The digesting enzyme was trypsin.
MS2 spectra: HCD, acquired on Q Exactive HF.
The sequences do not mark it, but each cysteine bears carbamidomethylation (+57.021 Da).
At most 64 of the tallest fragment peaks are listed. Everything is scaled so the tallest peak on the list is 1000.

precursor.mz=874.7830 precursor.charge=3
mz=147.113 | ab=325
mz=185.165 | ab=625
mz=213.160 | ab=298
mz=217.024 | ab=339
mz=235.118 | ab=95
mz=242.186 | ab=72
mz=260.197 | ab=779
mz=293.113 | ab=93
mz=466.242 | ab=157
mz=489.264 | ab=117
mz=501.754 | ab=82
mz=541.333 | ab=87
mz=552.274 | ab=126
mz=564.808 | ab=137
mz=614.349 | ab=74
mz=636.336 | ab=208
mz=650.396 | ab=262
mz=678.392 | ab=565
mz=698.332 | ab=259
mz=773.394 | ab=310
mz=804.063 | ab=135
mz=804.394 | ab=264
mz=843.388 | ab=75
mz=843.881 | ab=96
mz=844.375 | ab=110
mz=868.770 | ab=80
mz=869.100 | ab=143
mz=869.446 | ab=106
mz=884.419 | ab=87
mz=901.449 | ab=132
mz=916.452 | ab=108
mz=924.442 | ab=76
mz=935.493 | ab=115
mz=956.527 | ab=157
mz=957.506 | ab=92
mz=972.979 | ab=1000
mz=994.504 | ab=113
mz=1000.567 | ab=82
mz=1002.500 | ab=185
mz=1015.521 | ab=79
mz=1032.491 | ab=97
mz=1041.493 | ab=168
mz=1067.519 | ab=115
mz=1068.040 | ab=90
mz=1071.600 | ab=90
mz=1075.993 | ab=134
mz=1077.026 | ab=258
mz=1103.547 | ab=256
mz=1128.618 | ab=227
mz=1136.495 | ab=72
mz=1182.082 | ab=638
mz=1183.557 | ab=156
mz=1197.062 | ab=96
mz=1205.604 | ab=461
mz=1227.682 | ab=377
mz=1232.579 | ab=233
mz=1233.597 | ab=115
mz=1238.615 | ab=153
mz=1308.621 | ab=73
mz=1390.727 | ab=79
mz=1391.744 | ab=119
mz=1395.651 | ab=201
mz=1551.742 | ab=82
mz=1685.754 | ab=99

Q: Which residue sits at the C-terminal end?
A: The residue is lysine (K).

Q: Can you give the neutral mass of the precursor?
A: M = (m/z − 1.00728) × 3 = 2621.327 Da.

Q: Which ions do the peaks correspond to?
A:
  147.11 y1 +K
  260.20 y2 +I
  489.26 y4 +ND
  636.34 y5 +F
  773.39 y6 +H
  901.45 y7 +Q
  1002.50 y8 +T
  501.75 y8²⁺
  1103.55 y9 +T
  552.27 y9²⁺
  1232.58 y10 +E
  1395.65 y11 +Y
  698.33 y11²⁺
  1551.74 y13 +GV
  924.44 y17²⁺
  972.98 y18²⁺ +P
  1041.49 y19²⁺ +H
  1077.03 y20²⁺ +A
  1205.60 y23²⁺ +SGI
  804.06 y23³⁺
  213.16 b2 +LV
  541.33 b6
  678.39 b7 +H
  1000.57 b11
  1071.60 b12 +A
  1128.62 b13 +G
  564.81 b13²⁺
  1227.68 b14 +V
  614.35 b14²⁺
  1390.73 b15 +Y
  1182.08 b23²⁺
  1238.62 b24²⁺ +I
  242.19 y2-H2O
  884.42 y7-NH3
  1032.49 y19-H2O²⁺
  1197.06 y23-NH3²⁺
  185.17 a2
  650.40 a7
  868.77 prec-H2O³⁺
  869.10 prec-NH3³⁺
  235.12 internal HP
  293.11 internal YE
  804.39 y23³⁺ 13C

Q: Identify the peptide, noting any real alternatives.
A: LVSGIAHPGPAAGVYETTQHFNDIK, probability 99%